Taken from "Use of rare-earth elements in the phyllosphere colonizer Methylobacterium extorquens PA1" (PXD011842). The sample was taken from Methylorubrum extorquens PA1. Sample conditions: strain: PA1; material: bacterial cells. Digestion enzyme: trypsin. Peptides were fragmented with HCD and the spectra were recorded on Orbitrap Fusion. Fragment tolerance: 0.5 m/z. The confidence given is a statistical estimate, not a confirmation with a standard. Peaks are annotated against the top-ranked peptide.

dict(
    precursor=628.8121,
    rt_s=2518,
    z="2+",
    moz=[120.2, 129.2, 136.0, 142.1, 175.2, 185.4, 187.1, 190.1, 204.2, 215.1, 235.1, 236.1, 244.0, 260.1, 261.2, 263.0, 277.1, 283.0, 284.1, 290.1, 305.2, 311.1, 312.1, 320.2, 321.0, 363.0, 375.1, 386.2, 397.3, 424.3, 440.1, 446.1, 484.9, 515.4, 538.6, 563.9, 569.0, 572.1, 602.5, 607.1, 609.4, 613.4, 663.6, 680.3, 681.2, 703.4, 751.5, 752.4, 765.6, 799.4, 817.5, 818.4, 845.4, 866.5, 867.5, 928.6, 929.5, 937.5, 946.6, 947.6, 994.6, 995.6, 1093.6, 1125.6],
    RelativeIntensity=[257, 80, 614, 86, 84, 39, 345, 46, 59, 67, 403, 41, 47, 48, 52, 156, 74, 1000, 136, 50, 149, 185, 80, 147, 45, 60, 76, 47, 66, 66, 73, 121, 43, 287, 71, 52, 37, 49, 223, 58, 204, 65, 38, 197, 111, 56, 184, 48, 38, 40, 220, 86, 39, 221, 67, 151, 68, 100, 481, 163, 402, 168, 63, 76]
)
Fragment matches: 204.2 (y2), 305.2 (y3), 515.4 (y5), 602.5 (y6), 817.5 (y8), 946.6 (y9), 311.1 (b2), 440.1 (b3), 129.2 (y1-H2O), 187.1 (y2-NH3), 799.4 (y8-H2O), 928.6 (y9-H2O), 283.0 (a2), 120.2 (F immonium), 818.4 (y8+i), 947.6 (y9+i)
Ranked matches:
- YFENTSPITGK (confidence 99%)
Modified residues: none
Elemental formula: C57H85N13O19
Mass error: +0.9 ppm
Explained intensity: 43%
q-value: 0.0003
Source protein: Aldehyde dehydrogenase (aldA, A0A1S1P1Q5)
Taxon: Methylorubrum extorquens
Measured neutral mass: 1255.610 Da
Stretches of unproven order: Y1-F2, N4-T5, P7-I8, G10-K11